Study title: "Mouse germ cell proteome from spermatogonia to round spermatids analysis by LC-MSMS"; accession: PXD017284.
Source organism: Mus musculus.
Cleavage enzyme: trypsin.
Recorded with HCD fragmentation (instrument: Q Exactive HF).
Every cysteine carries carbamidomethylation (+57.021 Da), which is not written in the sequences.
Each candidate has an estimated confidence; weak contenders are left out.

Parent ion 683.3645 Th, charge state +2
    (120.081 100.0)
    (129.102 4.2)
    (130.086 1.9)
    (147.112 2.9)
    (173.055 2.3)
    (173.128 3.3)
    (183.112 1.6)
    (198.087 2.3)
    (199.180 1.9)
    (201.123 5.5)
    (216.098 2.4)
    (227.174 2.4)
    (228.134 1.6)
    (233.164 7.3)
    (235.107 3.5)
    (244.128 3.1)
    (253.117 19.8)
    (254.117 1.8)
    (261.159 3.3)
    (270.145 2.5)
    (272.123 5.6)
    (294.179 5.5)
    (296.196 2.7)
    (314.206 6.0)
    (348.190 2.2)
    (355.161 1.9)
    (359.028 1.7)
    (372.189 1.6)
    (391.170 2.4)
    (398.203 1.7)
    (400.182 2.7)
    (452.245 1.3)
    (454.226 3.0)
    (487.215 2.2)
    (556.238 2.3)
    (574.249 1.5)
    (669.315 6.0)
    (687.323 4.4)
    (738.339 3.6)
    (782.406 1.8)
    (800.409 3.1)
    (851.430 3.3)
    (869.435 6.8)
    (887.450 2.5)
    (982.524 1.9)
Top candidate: DGVQSSLLSLLFS
Reliability: firm
Chemical formula: C61H100N14O21; Error: -3.1 ppm; Share of listed intensity explained: 86%; Bond coverage: 9 of 12; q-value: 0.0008; Neutral mass: 1364.714 Da; Stretches of unproven order: D1-G2, F12-S13
Annotation: y2 253.117, b2 173.055, b3 272.123, b4 400.182, b5 487.215, b6 574.249, b7 687.323, b8 800.409, b9 887.450, y2-H2O 235.107, y3-H2O 348.190, b3-H2O 254.117, b6-H2O 556.238, b7-H2O 669.315, b8-H2O 782.406, b9-H2O 869.435, b10-H2O 982.524, a3 244.128, a4 372.189, int SL-CO 173.128, int SL-H2O 183.112, int QS-H2O 198.087, int LL-CO 199.180, int SL 201.123, int QS 216.098, int LL 227.174, int VQ 228.134, int LF-CO 233.164, int LF 261.159, int SLL-H2O 296.196, int SLL 314.206, imm. F 120.081